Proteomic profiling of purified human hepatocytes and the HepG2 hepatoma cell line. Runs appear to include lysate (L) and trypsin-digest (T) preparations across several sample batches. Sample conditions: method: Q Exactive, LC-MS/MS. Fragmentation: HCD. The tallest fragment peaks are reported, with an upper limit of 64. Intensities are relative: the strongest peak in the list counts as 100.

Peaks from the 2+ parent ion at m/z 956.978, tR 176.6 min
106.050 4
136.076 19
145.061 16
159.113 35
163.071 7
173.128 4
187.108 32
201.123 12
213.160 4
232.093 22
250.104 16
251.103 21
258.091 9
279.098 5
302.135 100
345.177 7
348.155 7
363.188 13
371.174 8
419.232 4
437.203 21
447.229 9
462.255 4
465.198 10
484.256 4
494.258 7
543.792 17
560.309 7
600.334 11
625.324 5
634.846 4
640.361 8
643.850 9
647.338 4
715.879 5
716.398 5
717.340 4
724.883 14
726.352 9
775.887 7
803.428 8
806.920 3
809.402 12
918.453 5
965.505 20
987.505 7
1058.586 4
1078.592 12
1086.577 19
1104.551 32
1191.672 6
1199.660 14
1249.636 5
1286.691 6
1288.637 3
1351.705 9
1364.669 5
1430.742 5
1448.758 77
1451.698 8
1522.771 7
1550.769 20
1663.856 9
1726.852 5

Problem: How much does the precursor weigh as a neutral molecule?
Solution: With 1.00728 as the proton mass, (m/z − 1.00728) × 2 = 1911.941 Da.

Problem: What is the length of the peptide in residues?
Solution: The peptide has 17 residues.

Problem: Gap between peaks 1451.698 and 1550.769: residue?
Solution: Peak-to-peak difference 99.071; matches valine (V), residue mass 99.068.

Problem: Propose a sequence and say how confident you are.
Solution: SVDYPC(+57.02)LLRPSYVLSGS (0.99)

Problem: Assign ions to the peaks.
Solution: y1 106.050 | y2 163.071 | y3 250.104 | y4 363.188 | y5 462.255 | y6 625.324 | y8 809.402 | y9 965.505 | y10 1078.592 | y11 1191.672 | y12 1351.705 | y13 1448.758 | y13^2 724.883 | y15 1726.852 | b2 187.108 | b3 302.135 | b4 465.198 | b9 1104.551 | b11 1288.637 | b12 1451.698 | b12^2 726.352 | b13 1550.769 | b13^2 775.887 | b14 1663.856 | y2-H2O 145.061 | y3-H2O 232.093 | y4-H2O 345.177 | y13-H2O 1430.742 | y13-H2O^2 715.879 | a2 159.113 | a4 437.203 | a13 1522.771 | internal-LS-CO 173.128 | internal-LS 201.123 | internal-VL 213.160 | internal-SY 251.103 | internal-PC(+57.02) 258.091 | internal-DY 279.098 | internal-PSY 348.155 | internal-PC(+57.02)L 371.174 | internal-PC(+57.02)LL 484.256 | internal-PSYVL 560.309 | internal-PC(+57.02)LLR 640.361 | internal-PSYVLS 647.338 | immonium Y 136.076

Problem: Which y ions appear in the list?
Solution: y1, y2, y3, y4, y5, y6, y8, y9, y10, y11, y12, y13 and y15.

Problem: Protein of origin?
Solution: Carbamoyl-phosphate synthase [ammonia], mitochondrial (CPS1, P31327), residues 1121 to 1137.

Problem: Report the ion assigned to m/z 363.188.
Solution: Identity of m/z 363.188: y4 - the last 4 residues (LSGS), charge 1+.